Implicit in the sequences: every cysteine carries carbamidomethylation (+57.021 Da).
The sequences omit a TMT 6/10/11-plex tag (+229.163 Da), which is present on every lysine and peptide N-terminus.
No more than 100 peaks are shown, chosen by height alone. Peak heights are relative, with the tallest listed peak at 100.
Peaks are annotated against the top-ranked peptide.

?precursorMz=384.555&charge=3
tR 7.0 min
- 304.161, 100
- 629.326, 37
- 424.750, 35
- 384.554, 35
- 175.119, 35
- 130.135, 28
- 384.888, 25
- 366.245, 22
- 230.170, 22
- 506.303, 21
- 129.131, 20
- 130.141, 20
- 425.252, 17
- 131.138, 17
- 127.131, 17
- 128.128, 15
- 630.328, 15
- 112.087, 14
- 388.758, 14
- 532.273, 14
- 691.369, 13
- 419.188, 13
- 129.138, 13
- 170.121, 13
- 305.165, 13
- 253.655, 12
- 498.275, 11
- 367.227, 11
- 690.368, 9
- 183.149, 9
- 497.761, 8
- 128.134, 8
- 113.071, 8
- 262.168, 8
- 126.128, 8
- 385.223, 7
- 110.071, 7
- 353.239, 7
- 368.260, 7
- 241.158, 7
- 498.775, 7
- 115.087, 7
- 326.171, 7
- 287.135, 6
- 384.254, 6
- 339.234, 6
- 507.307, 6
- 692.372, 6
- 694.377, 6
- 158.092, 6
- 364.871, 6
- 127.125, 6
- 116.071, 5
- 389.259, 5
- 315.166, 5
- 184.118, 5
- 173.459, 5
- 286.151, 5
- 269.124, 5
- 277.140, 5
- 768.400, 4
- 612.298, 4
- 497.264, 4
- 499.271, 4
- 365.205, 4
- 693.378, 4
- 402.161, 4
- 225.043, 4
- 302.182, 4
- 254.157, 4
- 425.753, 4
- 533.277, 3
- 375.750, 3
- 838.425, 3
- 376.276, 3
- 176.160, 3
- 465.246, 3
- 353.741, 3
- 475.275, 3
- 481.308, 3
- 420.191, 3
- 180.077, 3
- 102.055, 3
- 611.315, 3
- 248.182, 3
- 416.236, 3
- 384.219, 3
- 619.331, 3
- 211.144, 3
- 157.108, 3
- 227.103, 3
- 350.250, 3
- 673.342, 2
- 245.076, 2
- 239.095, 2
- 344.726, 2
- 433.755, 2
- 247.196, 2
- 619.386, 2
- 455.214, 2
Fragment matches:
175.12	y1 +R
304.16	y2 +E
419.19	y3 +D
532.27	y4 +L
629.33	y5 +P
315.17	y5^2
367.23	b1 +H
184.12	b1^2
262.17	b2^2 +R
424.75	b5^2 +PLD
157.11	y1-H2O
158.09	y1-NH3
286.15	y2-H2O
287.14	y2-NH3
402.16	y3-NH3
611.32	y5-H2O
612.30	y5-NH3
768.40	y6-NH3
506.30	b2-NH3
253.66	b2-NH3^2
302.18	b3-NH3^2
416.24	b5-NH3^2
339.23	a1
384.55	precursor^3
183.15	int. PL-CO
211.14	int. PL
245.08	int. DE
326.17	int. PLD
455.21	int. PLDE
102.06	E immonium
110.07	H immonium
112.09	R-NH3 immonium
230.17	intact tag
126.13	tag reporter
127.13	tag reporter
127.13	tag reporter
128.13	tag reporter
128.13	tag reporter
129.13	tag reporter
129.14	tag reporter
130.14	tag reporter
130.14	tag reporter
131.14	tag reporter
254.16	b2-NH3^2+i
305.17	y2+i
384.89	precursor^3+i
385.22	precursor^3+2i
420.19	y3+i
425.25	b5^2+i
425.75	b5^2+2i
507.31	b2-NH3+i
533.28	y4+i
630.33	y5+i
Peptide: HRPLDER (confident, 99%)
Modified residues: only the fixed ones
Elemental formula: C46[13C]4H83N16[15N]O14
Backbone bonds with an ion: 6 of 6
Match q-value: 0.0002

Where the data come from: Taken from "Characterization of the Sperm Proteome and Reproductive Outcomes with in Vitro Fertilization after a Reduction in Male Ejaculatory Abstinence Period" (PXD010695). Source organism: Homo sapiens. The sample: material: sperm from semen; clinical group: normal. Enzyme: trypsin. The mass spectrometer used was Orbitrap Fusion, with HCD as the fragmentation method.